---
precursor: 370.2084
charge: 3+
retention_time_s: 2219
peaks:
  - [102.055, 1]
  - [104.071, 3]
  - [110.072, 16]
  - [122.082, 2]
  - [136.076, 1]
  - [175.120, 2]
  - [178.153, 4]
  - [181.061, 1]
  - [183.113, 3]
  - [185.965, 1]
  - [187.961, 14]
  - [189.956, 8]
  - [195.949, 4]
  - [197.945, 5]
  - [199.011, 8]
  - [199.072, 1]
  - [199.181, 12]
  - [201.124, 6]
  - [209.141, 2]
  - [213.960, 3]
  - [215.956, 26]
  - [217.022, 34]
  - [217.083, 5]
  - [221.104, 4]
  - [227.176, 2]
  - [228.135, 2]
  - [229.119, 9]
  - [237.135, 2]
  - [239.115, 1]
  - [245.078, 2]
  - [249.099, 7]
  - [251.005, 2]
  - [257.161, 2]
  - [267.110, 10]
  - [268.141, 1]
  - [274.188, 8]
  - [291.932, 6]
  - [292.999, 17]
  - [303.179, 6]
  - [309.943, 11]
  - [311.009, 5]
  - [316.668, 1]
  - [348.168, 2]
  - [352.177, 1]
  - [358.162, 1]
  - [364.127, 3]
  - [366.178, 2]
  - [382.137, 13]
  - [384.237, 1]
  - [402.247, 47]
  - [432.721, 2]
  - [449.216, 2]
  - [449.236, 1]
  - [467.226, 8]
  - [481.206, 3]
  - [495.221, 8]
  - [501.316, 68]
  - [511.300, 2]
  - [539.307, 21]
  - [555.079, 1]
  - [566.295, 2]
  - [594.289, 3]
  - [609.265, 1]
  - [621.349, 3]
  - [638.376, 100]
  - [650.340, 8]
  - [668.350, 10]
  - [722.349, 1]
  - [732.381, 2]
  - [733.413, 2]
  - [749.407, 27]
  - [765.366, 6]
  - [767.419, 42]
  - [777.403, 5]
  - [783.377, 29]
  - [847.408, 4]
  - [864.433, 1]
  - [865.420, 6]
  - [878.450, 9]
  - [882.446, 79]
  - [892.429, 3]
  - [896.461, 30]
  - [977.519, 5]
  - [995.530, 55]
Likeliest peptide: ILDEHVQRV
Probability correct: 0.99
PTMs: none
Molecular formula: C48H81N15O15
Mass error: -0.3 ppm
Explained intensity: 63%
Bond coverage: 7 of 8
Source protein: Axin-1 (AXIN1, O15169)
Location: 470-478
Species: Homo sapiens
Precursor neutral mass: 1107.603 Da
Residues whose order the peaks leave open: R8-V9
Matched peaks: y5 at 638.38, y7 at 882.45, y4 at 501.32, y8 at 995.53, y3 at 402.25, y6 at 767.42, y6-H2O at 749.41, imm H at 110.07, int. DEH at 382.14, a2 at 199.18, int. EH at 267.11, int. LD at 229.12, int. LDEH at 495.22, y2 at 274.19, int. EH-H2O at 249.10, int. LD-CO at 201.12, y7-NH3 at 865.42, int. DE-CO at 217.08, y8-H2O at 977.52, y5-NH3 at 621.35, int. DEH-H2O at 364.13, int. DEHV at 481.21, int. HV-CO at 209.14, int. EHV-H2O at 348.17, int. DE at 245.08, int. HV at 237.14, b2 at 227.18, int. EHV at 366.18, y2-NH3 at 257.16, int. VQ at 228.14, y7-H2O^2+ at 432.72, imm E at 102.06, int. EH-CO at 239.12, y3-H2O at 384.24, int. LDE at 358.16, y7-H2O at 864.43

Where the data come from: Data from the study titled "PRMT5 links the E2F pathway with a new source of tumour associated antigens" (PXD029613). The sample was taken from Homo sapiens. Recorded for this sample: strain: HCT116; material: colon cancer cells. Which protease was used? None; the peptides were measured undigested. The mass spectrometer was Orbitrap Fusion Lumos.